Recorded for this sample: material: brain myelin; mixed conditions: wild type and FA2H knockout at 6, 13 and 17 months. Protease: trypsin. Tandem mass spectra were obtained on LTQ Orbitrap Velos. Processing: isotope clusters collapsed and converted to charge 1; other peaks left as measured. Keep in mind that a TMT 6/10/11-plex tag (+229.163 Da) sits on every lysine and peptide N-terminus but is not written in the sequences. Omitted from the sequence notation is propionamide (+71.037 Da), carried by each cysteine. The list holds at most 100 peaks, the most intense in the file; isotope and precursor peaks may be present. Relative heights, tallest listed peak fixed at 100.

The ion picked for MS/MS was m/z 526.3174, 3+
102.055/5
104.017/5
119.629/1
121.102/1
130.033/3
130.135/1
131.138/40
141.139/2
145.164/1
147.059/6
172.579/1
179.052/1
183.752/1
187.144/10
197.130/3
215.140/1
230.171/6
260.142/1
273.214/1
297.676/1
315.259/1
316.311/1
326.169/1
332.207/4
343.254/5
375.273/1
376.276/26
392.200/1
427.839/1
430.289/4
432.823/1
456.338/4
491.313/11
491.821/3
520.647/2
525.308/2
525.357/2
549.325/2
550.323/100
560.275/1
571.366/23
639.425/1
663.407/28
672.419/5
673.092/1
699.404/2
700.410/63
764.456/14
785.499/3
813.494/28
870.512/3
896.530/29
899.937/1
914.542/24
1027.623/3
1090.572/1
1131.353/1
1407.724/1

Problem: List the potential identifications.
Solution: ILDELTLCK, 0.99

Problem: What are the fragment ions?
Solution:
- imm(E), 102.055
- reporter, 130.135
- reporter, 131.138
- internal LT-CO, 187.144
- internal LT-H2O, 197.130
- internal LT, 215.140
- tag ion, 230.171
- a1, 315.259
- y3++, 332.207
- b1, 343.254
- y1, 376.276
- b2, 456.338
- precursor-NH3+++, 520.647
- y2, 550.323
- b3, 571.366
- y3, 663.407
- a4, 672.419
- b4, 700.410
- y4, 764.456
- a5, 785.499
- b5, 813.494
- b6-H2O, 896.530
- b6, 914.542
- b7, 1027.623